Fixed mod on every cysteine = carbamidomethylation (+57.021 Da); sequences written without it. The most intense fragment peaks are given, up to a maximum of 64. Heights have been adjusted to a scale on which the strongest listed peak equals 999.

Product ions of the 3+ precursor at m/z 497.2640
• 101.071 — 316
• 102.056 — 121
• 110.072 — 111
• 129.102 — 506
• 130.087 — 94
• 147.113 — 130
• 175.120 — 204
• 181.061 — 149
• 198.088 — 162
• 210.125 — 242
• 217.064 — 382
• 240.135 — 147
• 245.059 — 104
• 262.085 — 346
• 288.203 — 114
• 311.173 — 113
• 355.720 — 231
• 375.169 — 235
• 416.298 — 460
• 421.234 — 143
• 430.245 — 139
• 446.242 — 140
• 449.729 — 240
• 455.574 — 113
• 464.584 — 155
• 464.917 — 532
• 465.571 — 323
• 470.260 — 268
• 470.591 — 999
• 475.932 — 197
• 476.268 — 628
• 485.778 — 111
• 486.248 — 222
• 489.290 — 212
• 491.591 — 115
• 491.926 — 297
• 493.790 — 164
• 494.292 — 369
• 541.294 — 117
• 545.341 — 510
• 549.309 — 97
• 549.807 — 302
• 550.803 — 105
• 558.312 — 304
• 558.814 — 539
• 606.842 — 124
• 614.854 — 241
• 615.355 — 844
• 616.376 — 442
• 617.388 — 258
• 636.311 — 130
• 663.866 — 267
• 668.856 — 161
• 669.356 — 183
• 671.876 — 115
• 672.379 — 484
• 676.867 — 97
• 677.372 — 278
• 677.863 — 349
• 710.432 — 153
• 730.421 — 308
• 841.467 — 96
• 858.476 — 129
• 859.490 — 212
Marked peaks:
m/z 545.341: y4+
m/z 129.102: y1-H2O+
m/z 416.298: y3+
m/z 616.376: y5+
m/z 262.085: b2+
m/z 101.071: imm. Q
m/z 730.421: y6+
m/z 558.312: y9++
m/z 614.854: y10++
m/z 375.169: b3+
m/z 475.932: precursor-CH4SO+++
m/z 493.790: y8++
m/z 198.088: b2-CH4SO+
m/z 421.234: y7-NH3++
m/z 147.113: y1+
m/z 858.476: y7+
m/z 102.056: imm. E
m/z 671.876: y11++
m/z 491.591: precursor-NH3+++
m/z 311.173: b3-CH4SO+
m/z 245.059: b2-NH3+
m/z 549.309: y9-H2O++
m/z 130.087: y1-NH3+
Rank 1: M[Oxidation]NLEKQNAELRK - 99%
Elemental formula: C61H108N20O21S
Mass error: -1.1 ppm
Protein match: Rho-associated protein kinase 2 (ROCK2, O75116)
Residues: 839-850
Protein's organism: Homo sapiens
Observed mass: 1488.770 Da
Stretches of unproven order: L10-R11

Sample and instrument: Species of origin: Homo sapiens. Conditions of this sample: material: cultured breast cancer cells. Enzyme: trypsin. The experiment used HCD for fragmentation.